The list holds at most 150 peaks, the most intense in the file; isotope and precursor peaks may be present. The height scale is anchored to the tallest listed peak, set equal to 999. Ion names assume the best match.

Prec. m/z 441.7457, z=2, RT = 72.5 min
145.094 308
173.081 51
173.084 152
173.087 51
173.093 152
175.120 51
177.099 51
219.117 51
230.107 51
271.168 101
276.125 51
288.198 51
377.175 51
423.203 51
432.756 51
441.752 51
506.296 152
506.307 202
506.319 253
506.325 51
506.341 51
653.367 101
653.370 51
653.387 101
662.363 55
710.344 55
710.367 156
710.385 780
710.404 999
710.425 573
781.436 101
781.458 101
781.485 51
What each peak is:
y1 +R	175.120
y2 +L	288.198
y4 +AF	506.307
y5 +F	653.370
y6 +G	710.404
y7 +A	781.436
b2 +TA	173.093
b4 +GF	377.175
int. GFAF	423.203
Top candidate: TAGFAFLR
Confidence: very high
Not ruled out: n/a
Chemical formula: C42H63N11O10; Monoisotopic mass: 881.4759 Da; Error: +1.0 ppm; Bonds covered: 6 of 7; From protein: Uncharacterized protein (CHLRE_05g233050v5, A8JG73); Position in protein: 148-155; Organism: Chlamydomonas reinhardtii; Specificity: one end was not made by the enzyme

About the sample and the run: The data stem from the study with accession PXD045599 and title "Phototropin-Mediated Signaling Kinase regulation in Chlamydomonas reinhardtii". Sample: Chlamydomonas reinhardtii. Peptides were produced with trypsin as the protease. Which instrument? TripleTOF 5600.